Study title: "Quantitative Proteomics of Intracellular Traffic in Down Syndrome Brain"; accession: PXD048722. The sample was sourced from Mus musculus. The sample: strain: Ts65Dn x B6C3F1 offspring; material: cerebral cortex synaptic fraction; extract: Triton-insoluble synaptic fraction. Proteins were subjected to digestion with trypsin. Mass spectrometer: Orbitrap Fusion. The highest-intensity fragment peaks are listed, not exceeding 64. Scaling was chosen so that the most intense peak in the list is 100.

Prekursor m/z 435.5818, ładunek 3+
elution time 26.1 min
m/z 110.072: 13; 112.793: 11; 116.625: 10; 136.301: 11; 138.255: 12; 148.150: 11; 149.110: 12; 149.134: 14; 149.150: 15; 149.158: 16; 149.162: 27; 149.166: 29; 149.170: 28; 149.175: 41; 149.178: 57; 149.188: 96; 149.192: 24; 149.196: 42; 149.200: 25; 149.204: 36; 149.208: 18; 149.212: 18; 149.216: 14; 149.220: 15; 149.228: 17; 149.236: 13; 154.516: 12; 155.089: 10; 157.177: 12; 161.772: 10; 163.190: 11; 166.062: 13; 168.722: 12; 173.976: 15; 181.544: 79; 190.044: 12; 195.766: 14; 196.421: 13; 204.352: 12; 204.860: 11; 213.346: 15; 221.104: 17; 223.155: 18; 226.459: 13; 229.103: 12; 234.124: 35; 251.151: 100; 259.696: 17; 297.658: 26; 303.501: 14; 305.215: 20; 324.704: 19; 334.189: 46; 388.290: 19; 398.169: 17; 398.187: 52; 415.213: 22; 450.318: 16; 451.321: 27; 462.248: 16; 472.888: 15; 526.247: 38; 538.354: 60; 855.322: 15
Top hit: LHM(+15.99)QLQSK(+304.21)
Probability: 99%
Modified residues: oxidation on M3 and a TMTpro tag on K8 | Formula: C50[13C]7H98N14[15N]2O16S | Calculated mass: 1303.7243 Da | Precursor error: -0.6 ppm | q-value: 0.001 | Source protein: Beta-soluble NSF attachment protein (Napb, P28663) | Position in protein: 71-78 | Neutral mass: 1303.724 Da | Order not shown by the fragments: L1-H2, L5-Q6
Annotation:
ion	m/z
y1	451.321
y2	538.354
b2	251.151
b3	398.187
b4	526.247
y3-H2O(2+)	324.704
b3-CH4SO	334.189
b4-CH4SO	462.248
a2	223.155
H immonium	110.072
tag ion	305.215